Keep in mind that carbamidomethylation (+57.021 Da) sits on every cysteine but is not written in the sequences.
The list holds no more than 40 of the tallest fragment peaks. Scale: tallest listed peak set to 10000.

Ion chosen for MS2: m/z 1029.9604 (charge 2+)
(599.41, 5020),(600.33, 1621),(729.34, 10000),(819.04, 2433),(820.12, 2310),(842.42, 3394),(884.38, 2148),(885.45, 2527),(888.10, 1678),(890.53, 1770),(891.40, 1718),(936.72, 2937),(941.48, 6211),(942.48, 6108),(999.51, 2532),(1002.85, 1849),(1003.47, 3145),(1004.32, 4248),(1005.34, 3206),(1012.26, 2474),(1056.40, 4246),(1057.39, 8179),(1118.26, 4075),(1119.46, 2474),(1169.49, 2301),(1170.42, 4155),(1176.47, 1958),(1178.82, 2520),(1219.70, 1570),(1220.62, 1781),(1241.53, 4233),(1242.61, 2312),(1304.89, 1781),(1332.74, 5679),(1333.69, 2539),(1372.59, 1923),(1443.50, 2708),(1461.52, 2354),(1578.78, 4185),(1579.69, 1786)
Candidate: DMYDFM[Oxidation]ALDGPSTPVIDR
Chance of being right: 0.60
Other contenders: DM[Oxidation]YDFMALDGPSTPVIDR (0.30)
Positional isomers that this scan does not fully resolve.
Organism: Ceratopteris richardii
Neutral mass: 2057.906 Da
Peak identities under the best match:
(599.41, 5020) (y5),(600.33, 1621) (y5 M+1),(729.34, 10000) (unknown),(819.04, 2433) (b6),(820.12, 2310) (unknown),(842.42, 3394) (unknown),(884.38, 2148) (y8),(885.45, 2527) (unknown),(888.10, 1678) (unknown),(890.53, 1770) (unknown),(891.40, 1718) (unknown),(936.72, 2937) (unknown),(941.48, 6211) (y9),(942.48, 6108) (unknown),(999.51, 2532) (unknown),(1002.85, 1849) (unknown),(1003.47, 3145) (b8),(1004.32, 4248) (unknown),(1005.34, 3206) (unknown),(1012.26, 2474) (unknown),(1056.40, 4246) (y10),(1057.39, 8179) (unknown),(1118.26, 4075) (b9),(1119.46, 2474) (b9 M+1),(1169.49, 2301) (y11),(1170.42, 4155) (unknown),(1176.47, 1958) (unknown),(1178.82, 2520) (unknown),(1219.70, 1570) (unknown),(1220.62, 1781) (unknown),(1241.53, 4233) (unknown),(1242.61, 2312) (unknown),(1304.89, 1781) (unknown),(1332.74, 5679) (unknown),(1333.69, 2539) (unknown),(1372.59, 1923) (unknown),(1443.50, 2708) (unknown),(1461.52, 2354) (unknown),(1578.78, 4185) (unknown),(1579.69, 1786) (unknown)

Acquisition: Derived from Ceratopteris richardii. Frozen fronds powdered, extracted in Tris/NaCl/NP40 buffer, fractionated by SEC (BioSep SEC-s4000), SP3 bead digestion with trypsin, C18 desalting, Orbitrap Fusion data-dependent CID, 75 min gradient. Sample conditions: run type: fraction series; material: frond extract; extract: native extract, size exclusion chromatography. Enzymatic digestion was performed using trypsin. MS/MS acquired on Orbitrap Fusion. Expect fragment mass errors of up to 0.5 m/z.